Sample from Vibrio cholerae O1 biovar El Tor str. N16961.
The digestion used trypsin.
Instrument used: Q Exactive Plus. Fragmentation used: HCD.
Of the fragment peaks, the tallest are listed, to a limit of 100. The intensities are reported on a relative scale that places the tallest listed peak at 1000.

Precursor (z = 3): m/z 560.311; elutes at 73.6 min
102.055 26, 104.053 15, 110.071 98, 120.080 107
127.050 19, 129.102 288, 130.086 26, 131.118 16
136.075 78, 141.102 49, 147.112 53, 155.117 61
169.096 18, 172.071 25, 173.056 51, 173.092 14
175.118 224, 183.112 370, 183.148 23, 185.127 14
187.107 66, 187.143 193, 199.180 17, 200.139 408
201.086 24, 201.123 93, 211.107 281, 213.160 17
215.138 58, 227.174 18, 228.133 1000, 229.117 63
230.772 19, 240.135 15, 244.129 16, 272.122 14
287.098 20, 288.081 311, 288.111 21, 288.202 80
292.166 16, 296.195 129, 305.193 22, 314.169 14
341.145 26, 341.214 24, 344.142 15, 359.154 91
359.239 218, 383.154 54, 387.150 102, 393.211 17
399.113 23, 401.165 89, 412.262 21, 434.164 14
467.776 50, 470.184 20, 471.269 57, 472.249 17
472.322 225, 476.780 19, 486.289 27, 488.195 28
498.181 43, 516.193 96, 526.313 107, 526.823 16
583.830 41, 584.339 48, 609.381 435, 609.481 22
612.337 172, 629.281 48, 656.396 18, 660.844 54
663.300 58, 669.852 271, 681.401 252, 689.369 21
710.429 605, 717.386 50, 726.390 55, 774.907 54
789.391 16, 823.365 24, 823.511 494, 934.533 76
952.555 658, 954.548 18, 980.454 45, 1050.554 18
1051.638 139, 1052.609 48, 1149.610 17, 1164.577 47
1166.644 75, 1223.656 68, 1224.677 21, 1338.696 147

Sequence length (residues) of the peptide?
15 residues in total.

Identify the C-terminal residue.
The residue is arginine (R).

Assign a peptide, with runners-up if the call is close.
LNIN(deam)GDVELTHLAIR (prob. 99%)

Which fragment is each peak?
y1+ 175.12
y2+ 288.20
y3+ 359.24
y4+ 472.32
y5+ 609.38
y5++ 305.19
y6+ 710.43
y7+ 823.51
y7++ 412.26
y8+ 952.56
y8++ 476.78
y9++ 526.31
y10+ 1166.64
y10++ 583.83
y11++ 612.34
y12+ 1338.70
y12++ 669.85
y13++ 726.39
b2+ 228.13
b3+ 341.21
b12++ 660.84
y8-H2O++ 467.78
y13-H2O++ 717.39
y14-NH3++ 774.91
b2-NH3+ 211.11
a2+ 200.14
internal-N(deam)G 173.06
internal-LA 185.13
internal-LT-CO 187.14
internal-IN(deam)-CO 201.12
internal-LT 215.14
internal-IN(deam) 229.12
internal-GDV 272.12
internal-N(deam)GD 288.08
internal-DVE 344.14
internal-N(deam)GDV 387.15
internal-IN(deam)GD 401.17
E immonium 102.06
H immonium 110.07